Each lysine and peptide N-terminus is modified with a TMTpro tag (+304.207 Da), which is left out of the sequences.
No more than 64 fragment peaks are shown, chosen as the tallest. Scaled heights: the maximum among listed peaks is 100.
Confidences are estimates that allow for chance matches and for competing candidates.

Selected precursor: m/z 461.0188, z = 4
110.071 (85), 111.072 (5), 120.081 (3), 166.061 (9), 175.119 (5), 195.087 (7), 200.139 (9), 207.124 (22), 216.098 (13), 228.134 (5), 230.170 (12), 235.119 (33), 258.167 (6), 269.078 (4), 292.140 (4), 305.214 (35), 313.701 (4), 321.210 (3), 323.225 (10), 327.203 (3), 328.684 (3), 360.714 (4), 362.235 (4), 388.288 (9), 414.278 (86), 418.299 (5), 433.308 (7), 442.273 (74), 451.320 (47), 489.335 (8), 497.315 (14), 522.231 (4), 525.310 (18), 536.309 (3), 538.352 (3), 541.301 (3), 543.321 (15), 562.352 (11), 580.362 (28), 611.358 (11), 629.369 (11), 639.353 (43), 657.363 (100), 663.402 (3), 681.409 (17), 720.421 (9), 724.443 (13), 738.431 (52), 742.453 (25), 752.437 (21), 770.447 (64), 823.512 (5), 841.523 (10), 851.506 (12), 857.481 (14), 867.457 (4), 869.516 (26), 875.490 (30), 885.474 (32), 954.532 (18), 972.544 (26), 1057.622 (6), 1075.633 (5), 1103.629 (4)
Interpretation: HTNLVPHGTEK
Assignment confidence: 99%
Modified residues: only the fixed ones; Molecular formula: C69[13C]14H135N19[15N]4O23; Monoisotopic mass: 1840.0452 Da; Precursor error: +0.5 ppm; Share of listed intensity explained: 85%; Measured neutral mass: 1840.046 Da
Matched peaks:
imm H 110.071
internal-HG 195.087
internal-NL-28 200.139
internal-PH-28 207.124
internal-TN 216.098
internal-NL 228.134
internal-PH 235.119
internal-PHG 292.140
tag ion 305.214
internal-NLV 327.203
y4-18^2 360.714
a1 414.278
y1-18 433.308
b1 442.273
y1 451.320
internal-PHGTE 522.231
b2-18 525.310
y7^2 536.309
b2 543.321
y2-18 562.352
y2 580.362
a3 629.369
b3-18 639.353
b3 657.363
y3-18 663.402
y3 681.409
y4-18 720.421
y4 738.431
a4 742.453
b4-18 752.437
b4 770.447
a5 841.523
b5-18 851.506
y5-18 857.481
b5 869.516
y5 875.490
y6-18 954.532
y6 972.544
a7 1075.633
b7 1103.629

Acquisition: The material is from Mus musculus. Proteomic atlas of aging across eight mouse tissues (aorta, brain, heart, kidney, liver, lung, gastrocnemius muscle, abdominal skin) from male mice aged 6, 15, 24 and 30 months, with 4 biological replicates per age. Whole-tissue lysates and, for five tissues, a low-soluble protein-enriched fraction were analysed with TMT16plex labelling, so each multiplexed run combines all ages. Conditions of this sample: strain: C57BL/6J; genotype: wild type; mixed in run: ages 6, 15, 24 and 30 months. Digestion was done with trypsin. What were the spectra measured on? Orbitrap Fusion Lumos.